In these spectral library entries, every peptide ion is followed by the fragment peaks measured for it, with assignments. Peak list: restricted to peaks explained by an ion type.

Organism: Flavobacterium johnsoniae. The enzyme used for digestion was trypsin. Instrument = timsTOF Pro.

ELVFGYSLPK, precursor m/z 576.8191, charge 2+
(215.138, 106) (a2)
(244.169, 97) (y2)
(308.123, 23) (internal GYS)
(324.186, 67) (b3-H2O)
(342.207, 89) (b3)
(444.282, 55) (y4)
(455.750, 24) (y8++)
(528.282, 46) (b5-H2O)
(607.341, 51) (y5)
(646.356, 23) (y6-H2O)
(664.367, 624) (y6)
(811.433, 999) (y7)
(910.498, 557) (y8)
Estimated confidence: 0.99

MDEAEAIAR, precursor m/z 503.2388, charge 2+
(247.078, 114) (b2)
(359.240, 183) (y3)
(376.122, 126) (b3)
(430.277, 235) (y4)
(447.160, 197) (b4)
(558.196, 66) (b5-H2O)
(559.314, 999) (y5)
(630.365, 134) (y6)
(741.390, 74) (y7-H2O)
(759.397, 395) (y7)
(874.428, 784) (y8)
Estimated confidence: 0.99

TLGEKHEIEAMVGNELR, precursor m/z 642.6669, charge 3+
(288.203, 53) (y2)
(344.191, 43) (y6++)
(389.199, 50) (b7-H2O++)
(519.268, 174) (b9++)
(531.295, 44) (y4)
(554.784, 81) (b10++)
(588.310, 477) (y5)
(620.306, 322) (b11++)
(636.663, 67) (parent-H2O+++)
(648.348, 41) (b6-H2O)
(669.845, 74) (b12++)
(687.377, 247) (y6)
(699.336, 35) (y12++)
(818.416, 132) (y7)
(889.442, 35) (y8)
(908.480, 149) (b8)
(1018.501, 48) (y9)
(1108.562, 201) (b10)
(1925.976, 999) (parent)
Estimated confidence: 0.99